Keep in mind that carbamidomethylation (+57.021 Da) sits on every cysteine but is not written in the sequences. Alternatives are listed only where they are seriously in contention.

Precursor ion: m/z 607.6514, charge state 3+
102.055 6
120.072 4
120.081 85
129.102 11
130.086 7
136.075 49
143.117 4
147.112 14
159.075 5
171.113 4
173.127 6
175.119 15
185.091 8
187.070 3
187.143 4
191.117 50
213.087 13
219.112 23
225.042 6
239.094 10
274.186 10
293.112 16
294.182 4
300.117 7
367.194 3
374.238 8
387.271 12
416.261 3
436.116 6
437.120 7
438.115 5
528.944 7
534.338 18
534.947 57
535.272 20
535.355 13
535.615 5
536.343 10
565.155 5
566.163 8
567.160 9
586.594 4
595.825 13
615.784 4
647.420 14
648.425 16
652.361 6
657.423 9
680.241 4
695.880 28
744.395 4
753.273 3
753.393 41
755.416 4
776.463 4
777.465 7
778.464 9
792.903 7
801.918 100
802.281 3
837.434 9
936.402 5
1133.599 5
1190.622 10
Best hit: FAPDSIGPEVEGLIGGLK plus a sodium ion in place of a proton (+21.982 Da), site not determined (confidence 90%)
Measured neutral mass: 1819.932 Da
Fragment assignments: {"147.112": "y1", "374.238": "y4", "657.423": "y7", "1133.599": "y11", "1190.622": "y12", "595.825": "y12++", "652.361": "y13++", "695.880": "y14++", "753.393": "y15++", "801.918": "y16++", "534.947": "y16+++", "837.434": "y17++", "219.112": "b2", "936.402": "b9", "129.102": "y1-H2O", "130.086": "y1-NH3", "744.395": "y15-H2O++", "792.903": "y16-H2O++", "191.117": "a2", "143.117": "int(IG-CO)", "159.075": "int(EG-CO)", "171.113": "int(IG)", "185.091": "int(PD-CO)", "187.070": "int(EG)", "213.087": "int(PD)", "300.117": "int(PDS)", "102.055": "E immonium", "120.081": "F immonium"}

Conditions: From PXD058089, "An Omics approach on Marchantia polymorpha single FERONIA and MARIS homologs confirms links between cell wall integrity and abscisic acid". organism=Marchantia polymorpha. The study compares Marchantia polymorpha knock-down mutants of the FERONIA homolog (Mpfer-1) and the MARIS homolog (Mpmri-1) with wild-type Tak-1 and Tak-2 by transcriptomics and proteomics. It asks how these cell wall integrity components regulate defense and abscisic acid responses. The sample: run type: fraction series; material: thallus with rhizoids; pooled conditions: Tak-1, Tak-2, Mpfer-1, Mpmri-1; extract: strong cation exchange fractionation; fraction: SCX fraction 8. Cleavage enzyme: trypsin. These are HCD spectra acquired on Q Exactive Plus.